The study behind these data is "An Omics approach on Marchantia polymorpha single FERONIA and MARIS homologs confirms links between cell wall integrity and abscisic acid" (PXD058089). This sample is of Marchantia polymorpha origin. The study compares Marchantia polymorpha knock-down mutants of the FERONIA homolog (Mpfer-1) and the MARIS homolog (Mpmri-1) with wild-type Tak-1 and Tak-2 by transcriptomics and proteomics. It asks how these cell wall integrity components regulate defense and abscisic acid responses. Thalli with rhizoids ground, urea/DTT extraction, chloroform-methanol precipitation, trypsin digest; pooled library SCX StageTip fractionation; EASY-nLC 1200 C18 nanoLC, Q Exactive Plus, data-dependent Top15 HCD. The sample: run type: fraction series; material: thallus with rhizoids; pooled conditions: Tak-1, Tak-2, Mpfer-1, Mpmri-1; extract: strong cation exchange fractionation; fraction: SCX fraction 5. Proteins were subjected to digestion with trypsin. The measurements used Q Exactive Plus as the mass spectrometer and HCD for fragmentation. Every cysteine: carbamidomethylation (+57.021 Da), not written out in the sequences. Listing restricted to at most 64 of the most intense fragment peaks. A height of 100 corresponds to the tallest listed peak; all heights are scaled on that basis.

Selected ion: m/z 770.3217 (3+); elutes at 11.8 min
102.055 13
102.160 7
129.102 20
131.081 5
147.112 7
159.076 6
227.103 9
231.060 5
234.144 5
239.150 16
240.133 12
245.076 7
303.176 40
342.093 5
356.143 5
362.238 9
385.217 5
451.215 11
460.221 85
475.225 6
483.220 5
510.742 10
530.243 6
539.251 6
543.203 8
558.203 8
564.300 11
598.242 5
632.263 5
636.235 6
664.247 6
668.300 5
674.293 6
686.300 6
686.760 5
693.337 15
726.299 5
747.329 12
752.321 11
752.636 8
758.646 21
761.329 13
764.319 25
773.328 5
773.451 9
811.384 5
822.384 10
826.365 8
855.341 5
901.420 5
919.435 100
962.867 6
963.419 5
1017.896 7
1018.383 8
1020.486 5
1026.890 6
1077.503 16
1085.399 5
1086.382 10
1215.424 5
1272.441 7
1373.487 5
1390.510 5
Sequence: QKQDDEEDDEGTPEESDKSK (0.99)
Monoisotopic mass: 2307.9463 Da
Precursor error: -1.3 ppm
Explained intensity: 76%
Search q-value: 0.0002
Organism: Marchantia polymorpha
Precursor neutral mass: 2307.943 Da
Explained peaks:
- 919.435: y8
- 460.221: y8²⁺
- 764.319: parent-H2O³⁺
- 129.102: y1-H2O
- 239.150: b2-H2O
- 1077.503: y10
- 693.337: y6
- 102.055: Imm-E
- 240.133: b2-NH3
- 564.300: y5
- 451.215: y8-H2O²⁺
- 822.384: y7
- 1086.382: b9-NH3
- 510.742: y9²⁺
- 227.103: internal PE
- 362.238: y3
- 558.203: internal PEESD
- 543.203: b9-H2O²⁺
- 1018.383: y18-NH3²⁺
- 147.112: y1
- 1017.896: y18-H2O²⁺
- 245.076: internal DE
- 1272.441: b11-NH3
- 539.251: y10²⁺
- 530.243: y10-H2O²⁺
- 159.076: internal GT
- 686.300: internal PEESDK
- 1026.890: y18²⁺
- 636.235: b11-H2O²⁺
- 962.867: y17²⁺
- 686.760: b12-H2O²⁺
- 598.242: b5-NH3
- 1373.487: b12-NH3
- 234.144: y2
- 1215.424: b10-NH3
- 726.299: b6-H2O
- 855.341: b7-H2O
- 1085.399: b9-H2O
- 231.060: internal DD
- 356.143: internal PEE
- 483.220: b4-NH3
- 385.217: b3
- 1390.510: b12
- 901.420: y8-H2O
- 131.081: internal GT-CO
- 1020.486: y9